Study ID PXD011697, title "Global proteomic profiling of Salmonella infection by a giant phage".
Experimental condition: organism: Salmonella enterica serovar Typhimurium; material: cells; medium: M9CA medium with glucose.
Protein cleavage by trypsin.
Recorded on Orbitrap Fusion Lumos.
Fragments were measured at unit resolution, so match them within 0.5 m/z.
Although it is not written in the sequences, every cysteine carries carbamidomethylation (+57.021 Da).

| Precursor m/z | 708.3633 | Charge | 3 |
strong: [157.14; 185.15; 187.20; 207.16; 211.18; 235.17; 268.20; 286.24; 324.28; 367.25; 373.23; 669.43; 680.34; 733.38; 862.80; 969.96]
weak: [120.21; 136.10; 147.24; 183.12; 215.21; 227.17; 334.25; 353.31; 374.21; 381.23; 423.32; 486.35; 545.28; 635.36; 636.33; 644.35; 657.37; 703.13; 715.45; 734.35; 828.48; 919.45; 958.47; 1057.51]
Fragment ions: 120.21 = immonium F; 157.14 = y1-H2O; 207.16 = a2; 235.17 = b2; 286.24 = y3-NH3; 334.25 = b3; 367.25 = y7++; 657.37 = b6; 715.45 = y7-H2O; 733.38 = y7; 734.35 = y7 M+1; 828.48 = b16-H2O++
Top hit: SFVPLIVGFGCNVPSVM[Oxidation]GAR
Estimated confidence: 90%
Modified residues: oxidation on M17; Chemical formula: C95H151N25O26S2; Theoretical neutral mass: 2122.0704 Da; Precursor error: -1.1 ppm